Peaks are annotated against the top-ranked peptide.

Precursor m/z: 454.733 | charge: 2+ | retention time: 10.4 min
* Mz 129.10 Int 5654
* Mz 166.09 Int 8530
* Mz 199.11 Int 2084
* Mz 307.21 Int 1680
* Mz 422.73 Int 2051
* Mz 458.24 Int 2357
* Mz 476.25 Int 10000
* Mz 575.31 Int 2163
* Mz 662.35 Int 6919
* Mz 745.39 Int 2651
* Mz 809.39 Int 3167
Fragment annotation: 129.10 y(1)-H2O | 458.24 y(4)-H2O | 476.25 y(4) | 575.31 y(5) | 662.35 y(6) | 745.39 y(7)-CH4SO | 809.39 y(7)
Sequences that fit:
* VM[Oxidation]SVPTMK (very strong)
Elemental formula: C38H69N9O12S2
Monoisotopic mass: 907.4507 Da
Matched intensity: 70%
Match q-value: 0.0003
Observed mass: 907.451 Da
Residues the ladder does not order: P5-K8

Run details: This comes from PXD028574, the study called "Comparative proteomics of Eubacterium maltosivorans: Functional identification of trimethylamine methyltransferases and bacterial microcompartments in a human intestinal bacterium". Sample origin: Eubacterium maltosivorans. The sample: material: cells; medium: basal medium with 2.5 g/L peptone and 2.5 g/L yeast extract; treatment: carnitine; dose: 20 mM; time: late exponential phase. The digest was prepared with trypsin. For these measurements the instrument was Orbitrap Exploris 480 and fragmentation was done by HCD.